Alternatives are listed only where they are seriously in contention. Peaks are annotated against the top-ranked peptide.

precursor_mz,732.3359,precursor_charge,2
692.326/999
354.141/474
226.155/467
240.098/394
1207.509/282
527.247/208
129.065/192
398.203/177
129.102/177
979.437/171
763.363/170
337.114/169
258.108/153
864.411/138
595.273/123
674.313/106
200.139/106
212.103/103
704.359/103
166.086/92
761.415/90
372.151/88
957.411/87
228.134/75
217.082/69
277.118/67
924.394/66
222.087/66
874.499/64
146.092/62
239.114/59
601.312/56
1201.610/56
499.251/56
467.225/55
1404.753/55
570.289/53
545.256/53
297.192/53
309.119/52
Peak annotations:
  692.326 y6
  354.141 b3-H2O
  226.155 PK internal
  240.098 b2-H2O
  527.247 PKGDE internal
  398.203 PKGD internal
  979.437 y9
  763.363 y7
  258.108 b2
  864.411 y8
  595.273 y5
  674.313 y6-H2O
  200.139 NL-CO internal
  166.086 y1
  372.151 b3
  228.134 NL internal
  217.082 DT internal
  277.118 y2-H2O
  499.251 b9(2+)
  467.225 b4-H2O
  297.192 APK internal
Assignment: EQNLDTAPKGDEF [firm, 99%]
Calculated mass: 1462.6576 Da | Precursor mass error: -0.2 ppm | Share of listed intensity explained: 70% | Cleavages seen: 9 of 12 | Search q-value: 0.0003 | Protein: RNA-binding protein pno-1 (pno-1, O18216) | Protein positions: 36-48 | Observed mass: 1462.657 Da

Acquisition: Species: Caenorhabditis elegans. Conditions of this sample: strain: syp-4::ha(ie29); gfp::cosa-1(meIs8); genotype: HA-tagged SYP-4, GFP-tagged COSA-1; material: meiotic nuclei from germline; time: young adult (48 hours after L1); medium: peptone-enriched nematode growth medium with E. coli OP50; treatment: bait: anti-HA antibody (SYP-4::HA); extract: anti-HA immunoprecipitation, in-gel digestion. The proteins were cleaved with chymotrypsin.